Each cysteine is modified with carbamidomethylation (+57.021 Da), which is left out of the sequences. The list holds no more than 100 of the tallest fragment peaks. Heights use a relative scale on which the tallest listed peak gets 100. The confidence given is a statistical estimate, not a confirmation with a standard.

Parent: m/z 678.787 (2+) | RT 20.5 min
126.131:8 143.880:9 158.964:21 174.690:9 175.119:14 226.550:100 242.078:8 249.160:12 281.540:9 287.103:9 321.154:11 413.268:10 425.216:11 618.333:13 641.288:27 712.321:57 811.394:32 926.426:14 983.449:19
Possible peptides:
* DGSNGDVATDSYR [99%]
Modifications: none | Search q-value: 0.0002 | Order not shown by the fragments: D1-N4, T9-D10, S11-Y12
Labelled peaks: 175.119: y1 | 242.078: b3-H2O | 321.154: y2-NH3 | 425.216: y3 | 641.288: y5 | 712.321: y6 | 811.394: y7 | 926.426: y8 | 983.449: y9

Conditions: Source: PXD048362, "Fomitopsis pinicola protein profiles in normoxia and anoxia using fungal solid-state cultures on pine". Species sampled: Fomitopsis pinicola. Protease for the digest: trypsin. Acquisition instrument: Orbitrap Exploris 480.